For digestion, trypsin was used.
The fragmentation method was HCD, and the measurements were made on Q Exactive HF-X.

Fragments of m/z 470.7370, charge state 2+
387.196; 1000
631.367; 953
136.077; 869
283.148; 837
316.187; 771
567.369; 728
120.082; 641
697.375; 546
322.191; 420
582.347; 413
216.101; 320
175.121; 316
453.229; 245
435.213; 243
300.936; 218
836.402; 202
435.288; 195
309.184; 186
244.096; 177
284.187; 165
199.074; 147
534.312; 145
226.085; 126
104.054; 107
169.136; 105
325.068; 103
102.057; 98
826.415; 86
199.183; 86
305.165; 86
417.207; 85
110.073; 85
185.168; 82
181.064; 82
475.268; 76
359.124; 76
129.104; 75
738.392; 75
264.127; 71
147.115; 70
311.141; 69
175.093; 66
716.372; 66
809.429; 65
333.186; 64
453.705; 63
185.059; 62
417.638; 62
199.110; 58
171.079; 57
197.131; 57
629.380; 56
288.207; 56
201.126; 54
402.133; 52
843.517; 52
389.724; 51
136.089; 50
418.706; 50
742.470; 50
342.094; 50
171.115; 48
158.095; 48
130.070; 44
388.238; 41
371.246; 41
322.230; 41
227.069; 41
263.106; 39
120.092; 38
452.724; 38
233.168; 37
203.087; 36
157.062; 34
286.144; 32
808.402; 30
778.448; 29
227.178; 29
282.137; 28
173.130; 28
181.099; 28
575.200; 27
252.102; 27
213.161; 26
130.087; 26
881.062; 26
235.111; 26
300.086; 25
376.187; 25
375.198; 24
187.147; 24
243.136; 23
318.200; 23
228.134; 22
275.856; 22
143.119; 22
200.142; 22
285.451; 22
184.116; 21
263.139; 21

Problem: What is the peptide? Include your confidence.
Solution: NEDFIFR (confidence 0.99)

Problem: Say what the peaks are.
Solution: y(1)+ = 175.121 | y(2)+ = 322.191 | y(4)+ = 582.347 | y(5)+ = 697.375 | y(6)+ = 826.415 | b(2)+ = 244.096 | b(3)+ = 359.124 | y(1)-NH3+ = 158.095 | y(2)-NH3+ = 305.165 | y(6)-H2O+ = 808.402 | b(2)-H2O+ = 226.085 | b(2)-NH3+ = 227.069 | b(3)-NH3+ = 342.094 | a(2)+ = 216.101 | imm(E) = 102.057 | imm(F) = 120.082